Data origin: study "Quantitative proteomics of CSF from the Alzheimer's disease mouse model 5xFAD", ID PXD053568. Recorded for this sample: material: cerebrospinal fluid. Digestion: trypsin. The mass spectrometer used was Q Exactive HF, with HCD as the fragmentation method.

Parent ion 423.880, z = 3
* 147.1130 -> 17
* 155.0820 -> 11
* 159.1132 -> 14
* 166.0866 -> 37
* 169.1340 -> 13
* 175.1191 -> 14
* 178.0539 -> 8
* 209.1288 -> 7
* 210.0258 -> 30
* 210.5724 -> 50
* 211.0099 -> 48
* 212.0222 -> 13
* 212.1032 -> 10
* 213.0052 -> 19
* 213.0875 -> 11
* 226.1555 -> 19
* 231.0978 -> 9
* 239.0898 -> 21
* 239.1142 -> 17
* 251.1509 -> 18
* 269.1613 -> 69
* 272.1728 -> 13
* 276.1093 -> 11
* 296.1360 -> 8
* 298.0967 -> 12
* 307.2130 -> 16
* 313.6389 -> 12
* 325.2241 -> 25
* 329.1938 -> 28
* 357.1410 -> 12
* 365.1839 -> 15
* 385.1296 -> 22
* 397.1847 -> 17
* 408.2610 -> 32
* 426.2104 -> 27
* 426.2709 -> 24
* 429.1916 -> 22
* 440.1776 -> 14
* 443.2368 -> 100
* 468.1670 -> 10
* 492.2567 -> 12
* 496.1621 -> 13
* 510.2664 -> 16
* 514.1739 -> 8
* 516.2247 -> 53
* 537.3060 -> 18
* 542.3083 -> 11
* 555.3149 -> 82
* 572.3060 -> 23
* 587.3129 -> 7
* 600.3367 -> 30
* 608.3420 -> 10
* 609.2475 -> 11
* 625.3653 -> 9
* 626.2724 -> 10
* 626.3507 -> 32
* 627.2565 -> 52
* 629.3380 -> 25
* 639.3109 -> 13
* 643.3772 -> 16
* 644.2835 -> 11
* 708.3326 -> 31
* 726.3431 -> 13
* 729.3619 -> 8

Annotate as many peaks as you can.
269.1613 y2
429.1916 y3
516.2247 y4
644.2835 y5
226.1555 b2
325.2241 b3
426.2709 b4
555.3149 b5
626.3507 b6
251.1509 y2-18
626.2724 y5-18
627.2565 y5-17
313.6389 y5-18(2+)
209.1288 b2-17
307.2130 b3-18
408.2610 b4-18
537.3060 b5-18
608.3420 b6-18
385.1296 internal-SC(+57.02)H

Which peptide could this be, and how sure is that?
- KPVTEAQSC(+57.02)HL	firm